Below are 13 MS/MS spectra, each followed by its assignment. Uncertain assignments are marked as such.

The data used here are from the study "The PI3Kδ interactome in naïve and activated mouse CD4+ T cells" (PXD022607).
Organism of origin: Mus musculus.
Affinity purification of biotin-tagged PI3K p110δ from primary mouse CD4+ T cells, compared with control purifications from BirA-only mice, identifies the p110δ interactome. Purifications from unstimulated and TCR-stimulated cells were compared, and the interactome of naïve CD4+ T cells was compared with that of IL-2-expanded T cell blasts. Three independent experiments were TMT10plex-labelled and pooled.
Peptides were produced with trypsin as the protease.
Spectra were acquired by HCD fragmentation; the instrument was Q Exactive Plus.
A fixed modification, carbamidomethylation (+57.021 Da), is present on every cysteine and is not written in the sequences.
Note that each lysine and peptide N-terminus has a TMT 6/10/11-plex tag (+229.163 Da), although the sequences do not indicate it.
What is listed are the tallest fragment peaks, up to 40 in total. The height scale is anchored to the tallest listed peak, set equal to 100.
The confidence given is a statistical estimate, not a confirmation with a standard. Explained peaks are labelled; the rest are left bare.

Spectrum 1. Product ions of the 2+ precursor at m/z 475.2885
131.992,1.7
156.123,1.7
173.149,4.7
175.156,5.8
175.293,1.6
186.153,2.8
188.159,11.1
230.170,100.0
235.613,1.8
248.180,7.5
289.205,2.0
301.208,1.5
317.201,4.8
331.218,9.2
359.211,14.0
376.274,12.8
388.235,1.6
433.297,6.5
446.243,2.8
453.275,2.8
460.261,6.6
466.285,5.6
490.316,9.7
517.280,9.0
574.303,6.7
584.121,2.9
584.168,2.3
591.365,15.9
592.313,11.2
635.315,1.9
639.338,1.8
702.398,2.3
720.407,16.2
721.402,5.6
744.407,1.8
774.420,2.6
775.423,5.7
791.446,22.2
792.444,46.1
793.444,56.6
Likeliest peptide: unassigned
Neutral mass: 948.562 Da

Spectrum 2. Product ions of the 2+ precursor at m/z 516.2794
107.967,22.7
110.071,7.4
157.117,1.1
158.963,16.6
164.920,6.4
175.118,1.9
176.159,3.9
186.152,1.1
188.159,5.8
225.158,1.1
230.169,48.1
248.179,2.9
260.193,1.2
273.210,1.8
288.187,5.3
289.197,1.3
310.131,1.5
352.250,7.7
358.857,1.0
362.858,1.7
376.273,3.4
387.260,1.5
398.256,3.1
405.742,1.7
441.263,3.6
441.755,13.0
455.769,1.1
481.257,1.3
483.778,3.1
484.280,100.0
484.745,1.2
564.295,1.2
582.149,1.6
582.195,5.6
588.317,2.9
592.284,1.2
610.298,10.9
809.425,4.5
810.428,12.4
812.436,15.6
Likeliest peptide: not identified
Neutral mass: 1030.544 Da

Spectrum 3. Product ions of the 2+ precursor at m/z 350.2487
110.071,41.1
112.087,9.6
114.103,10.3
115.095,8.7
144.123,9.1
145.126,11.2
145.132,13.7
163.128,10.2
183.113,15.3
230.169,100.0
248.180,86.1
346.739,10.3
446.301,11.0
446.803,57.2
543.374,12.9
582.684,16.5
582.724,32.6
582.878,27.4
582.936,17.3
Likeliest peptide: none found
Neutral mass: 698.483 Da

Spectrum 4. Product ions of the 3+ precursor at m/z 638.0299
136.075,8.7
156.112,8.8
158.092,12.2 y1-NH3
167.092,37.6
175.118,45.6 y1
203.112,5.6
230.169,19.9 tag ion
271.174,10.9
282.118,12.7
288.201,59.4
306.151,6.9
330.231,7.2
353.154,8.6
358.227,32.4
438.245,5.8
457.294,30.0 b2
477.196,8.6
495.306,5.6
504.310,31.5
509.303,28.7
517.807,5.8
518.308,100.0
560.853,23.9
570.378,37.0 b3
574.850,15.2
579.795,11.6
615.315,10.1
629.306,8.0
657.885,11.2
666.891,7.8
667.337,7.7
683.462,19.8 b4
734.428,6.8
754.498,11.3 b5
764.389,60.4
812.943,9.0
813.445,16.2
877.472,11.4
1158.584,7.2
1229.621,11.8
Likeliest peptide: NLILAPGEDGRLVCR
Confidence: 65%
Neutral mass: 1911.068 Da

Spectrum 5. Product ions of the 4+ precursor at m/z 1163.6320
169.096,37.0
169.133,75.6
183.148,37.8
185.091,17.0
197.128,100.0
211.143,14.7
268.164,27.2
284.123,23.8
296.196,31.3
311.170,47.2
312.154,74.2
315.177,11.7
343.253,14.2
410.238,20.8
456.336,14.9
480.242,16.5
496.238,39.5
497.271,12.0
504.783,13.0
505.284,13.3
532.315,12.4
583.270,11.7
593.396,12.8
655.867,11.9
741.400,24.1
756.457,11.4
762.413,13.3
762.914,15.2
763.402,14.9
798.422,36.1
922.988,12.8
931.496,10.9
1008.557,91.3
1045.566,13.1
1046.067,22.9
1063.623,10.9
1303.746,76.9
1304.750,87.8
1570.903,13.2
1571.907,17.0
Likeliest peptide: unassigned
Neutral mass: 4650.499 Da

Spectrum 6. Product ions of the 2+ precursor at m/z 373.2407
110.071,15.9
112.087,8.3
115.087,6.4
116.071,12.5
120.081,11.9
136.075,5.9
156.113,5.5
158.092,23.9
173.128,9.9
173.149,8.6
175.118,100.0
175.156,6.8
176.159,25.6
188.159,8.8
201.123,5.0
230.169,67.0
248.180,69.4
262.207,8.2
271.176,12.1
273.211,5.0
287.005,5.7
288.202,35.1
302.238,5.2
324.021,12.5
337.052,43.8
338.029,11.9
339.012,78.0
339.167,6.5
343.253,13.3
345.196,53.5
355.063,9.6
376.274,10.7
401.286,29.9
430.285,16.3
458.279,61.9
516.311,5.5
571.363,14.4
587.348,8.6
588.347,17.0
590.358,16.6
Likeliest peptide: unassigned
Neutral mass: 744.467 Da

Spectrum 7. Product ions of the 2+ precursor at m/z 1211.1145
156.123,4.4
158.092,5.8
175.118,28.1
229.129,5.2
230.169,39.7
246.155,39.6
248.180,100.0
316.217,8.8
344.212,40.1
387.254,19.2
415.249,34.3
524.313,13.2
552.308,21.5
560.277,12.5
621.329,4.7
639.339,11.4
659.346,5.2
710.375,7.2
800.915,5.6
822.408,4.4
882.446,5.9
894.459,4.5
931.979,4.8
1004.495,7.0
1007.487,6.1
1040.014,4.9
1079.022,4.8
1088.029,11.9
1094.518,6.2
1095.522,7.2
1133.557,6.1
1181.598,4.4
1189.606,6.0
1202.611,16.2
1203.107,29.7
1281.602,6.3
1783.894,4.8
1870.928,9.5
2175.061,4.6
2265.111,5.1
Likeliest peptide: not identified
Neutral mass: 2420.214 Da

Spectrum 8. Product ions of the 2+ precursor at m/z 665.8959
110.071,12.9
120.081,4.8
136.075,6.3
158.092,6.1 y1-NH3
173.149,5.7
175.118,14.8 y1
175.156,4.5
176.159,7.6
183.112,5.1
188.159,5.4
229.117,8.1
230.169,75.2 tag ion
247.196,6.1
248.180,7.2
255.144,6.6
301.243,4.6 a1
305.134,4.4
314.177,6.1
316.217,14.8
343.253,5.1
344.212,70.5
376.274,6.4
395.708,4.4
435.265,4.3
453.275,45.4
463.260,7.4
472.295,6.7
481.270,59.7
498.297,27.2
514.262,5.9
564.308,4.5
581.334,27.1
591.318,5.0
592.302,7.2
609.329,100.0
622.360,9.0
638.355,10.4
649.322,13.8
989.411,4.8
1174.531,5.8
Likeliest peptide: VLNSTVELAR
Confidence: 55%
Neutral mass: 1329.777 Da

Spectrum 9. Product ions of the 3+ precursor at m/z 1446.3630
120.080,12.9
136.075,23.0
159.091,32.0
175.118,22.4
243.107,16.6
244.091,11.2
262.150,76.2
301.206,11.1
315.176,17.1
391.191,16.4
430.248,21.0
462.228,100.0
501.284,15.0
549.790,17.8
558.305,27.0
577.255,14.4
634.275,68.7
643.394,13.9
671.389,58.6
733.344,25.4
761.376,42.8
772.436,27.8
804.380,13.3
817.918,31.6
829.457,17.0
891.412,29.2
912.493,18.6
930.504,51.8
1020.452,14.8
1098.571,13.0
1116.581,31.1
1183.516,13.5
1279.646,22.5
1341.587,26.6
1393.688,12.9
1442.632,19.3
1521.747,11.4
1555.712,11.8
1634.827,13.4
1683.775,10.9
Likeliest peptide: no reliable match
Neutral mass: 4336.067 Da

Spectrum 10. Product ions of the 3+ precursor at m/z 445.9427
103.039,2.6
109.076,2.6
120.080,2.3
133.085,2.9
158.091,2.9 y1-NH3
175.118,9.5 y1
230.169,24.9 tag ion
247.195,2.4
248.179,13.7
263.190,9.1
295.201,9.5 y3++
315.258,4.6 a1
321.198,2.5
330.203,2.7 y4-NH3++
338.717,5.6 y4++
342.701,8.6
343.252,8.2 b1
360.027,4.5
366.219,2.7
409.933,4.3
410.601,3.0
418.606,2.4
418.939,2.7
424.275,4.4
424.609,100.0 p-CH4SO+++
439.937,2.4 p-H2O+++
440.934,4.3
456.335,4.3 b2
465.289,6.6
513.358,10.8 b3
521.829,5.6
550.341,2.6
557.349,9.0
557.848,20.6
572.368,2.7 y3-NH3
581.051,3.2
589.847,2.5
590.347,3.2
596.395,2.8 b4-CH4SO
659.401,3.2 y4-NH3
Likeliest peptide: LLGM[Oxidation]SGKR
Confidence: 90%
Intensity explained: 60%
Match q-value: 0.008
Neutral mass: 1334.806 Da
Residues whose order the peaks leave open: G6-K7

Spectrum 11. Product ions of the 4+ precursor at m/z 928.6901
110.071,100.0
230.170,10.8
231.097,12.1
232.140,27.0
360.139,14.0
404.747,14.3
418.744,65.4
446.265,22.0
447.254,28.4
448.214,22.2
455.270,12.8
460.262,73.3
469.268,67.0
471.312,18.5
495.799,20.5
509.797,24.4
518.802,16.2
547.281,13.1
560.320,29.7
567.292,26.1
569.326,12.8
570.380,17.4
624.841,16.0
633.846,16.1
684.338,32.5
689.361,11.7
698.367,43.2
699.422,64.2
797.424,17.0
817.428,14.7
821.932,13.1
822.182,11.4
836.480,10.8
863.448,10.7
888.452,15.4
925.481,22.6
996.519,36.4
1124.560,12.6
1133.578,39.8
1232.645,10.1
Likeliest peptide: no peptide assigned
Neutral mass: 3710.731 Da

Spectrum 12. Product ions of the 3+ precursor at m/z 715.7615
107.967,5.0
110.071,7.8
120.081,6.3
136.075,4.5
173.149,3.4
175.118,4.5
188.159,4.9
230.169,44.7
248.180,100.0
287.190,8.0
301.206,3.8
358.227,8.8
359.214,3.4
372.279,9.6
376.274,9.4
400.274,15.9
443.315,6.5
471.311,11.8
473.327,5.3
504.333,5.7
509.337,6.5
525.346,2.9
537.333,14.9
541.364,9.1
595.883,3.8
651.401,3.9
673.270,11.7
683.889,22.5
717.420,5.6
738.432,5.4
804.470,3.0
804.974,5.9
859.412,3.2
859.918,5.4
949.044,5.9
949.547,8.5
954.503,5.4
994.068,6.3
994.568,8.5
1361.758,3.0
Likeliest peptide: unknown
Neutral mass: 2144.263 Da

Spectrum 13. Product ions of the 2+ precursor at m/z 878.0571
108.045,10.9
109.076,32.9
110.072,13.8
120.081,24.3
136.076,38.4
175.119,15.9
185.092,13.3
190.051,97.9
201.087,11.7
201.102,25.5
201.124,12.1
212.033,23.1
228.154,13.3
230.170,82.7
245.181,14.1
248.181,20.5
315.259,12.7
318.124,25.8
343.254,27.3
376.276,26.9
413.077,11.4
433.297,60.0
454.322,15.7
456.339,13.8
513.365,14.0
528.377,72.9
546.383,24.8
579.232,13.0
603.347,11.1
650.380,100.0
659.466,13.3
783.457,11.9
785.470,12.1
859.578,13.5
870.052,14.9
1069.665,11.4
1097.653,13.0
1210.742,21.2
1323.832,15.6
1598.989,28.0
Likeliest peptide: none found
Neutral mass: 1754.100 Da